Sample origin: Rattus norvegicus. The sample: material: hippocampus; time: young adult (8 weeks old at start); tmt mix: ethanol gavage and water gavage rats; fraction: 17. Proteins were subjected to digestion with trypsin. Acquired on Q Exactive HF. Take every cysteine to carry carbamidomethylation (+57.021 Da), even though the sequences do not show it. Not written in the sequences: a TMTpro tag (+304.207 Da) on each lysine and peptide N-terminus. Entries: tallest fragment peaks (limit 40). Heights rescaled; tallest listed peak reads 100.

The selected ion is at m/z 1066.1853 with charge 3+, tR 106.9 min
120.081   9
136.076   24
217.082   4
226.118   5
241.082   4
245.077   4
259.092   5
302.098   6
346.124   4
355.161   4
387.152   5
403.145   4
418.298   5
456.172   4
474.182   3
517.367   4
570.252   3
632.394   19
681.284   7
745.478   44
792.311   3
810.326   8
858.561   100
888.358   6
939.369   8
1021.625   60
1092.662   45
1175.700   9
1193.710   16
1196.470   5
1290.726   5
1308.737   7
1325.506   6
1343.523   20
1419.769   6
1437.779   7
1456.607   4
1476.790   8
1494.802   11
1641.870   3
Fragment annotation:
888.36  y7
1343.52  y12
1456.61  y13
418.30  b1
517.37  b2
632.39  b3
745.48  b4
858.56  b5
1021.63  b6
1092.66  b7
1193.71  b8
1308.74  b9
1437.78  b10
1494.80  b11
1641.87  b12
259.09  y2-H2O
387.15  y3-H2O
1325.51  y12-H2O
1175.70  b8-H2O
1290.73  b9-H2O
1419.77  b10-H2O
1476.79  b11-H2O
217.08  int TD
226.12  int PQ
245.08  int DE
302.10  int DEG
346.12  int TDE
355.16  int PQE
403.15  int TDEG
456.17  int PDEGG
120.08  immonium F
136.08  immonium Y
Best hit: IVDILYATDEGFVIPDEGGPQEEQEE [confident]
Calculated mass: 3195.5308 Da | Matched intensity: 92% | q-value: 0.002 | Protein: Microtubule-associated protein RP/EB family member 1 (Mapre1, Q66HR2) | Precursor neutral mass: 3195.534 Da | Peptide ends: one end was not made by the enzyme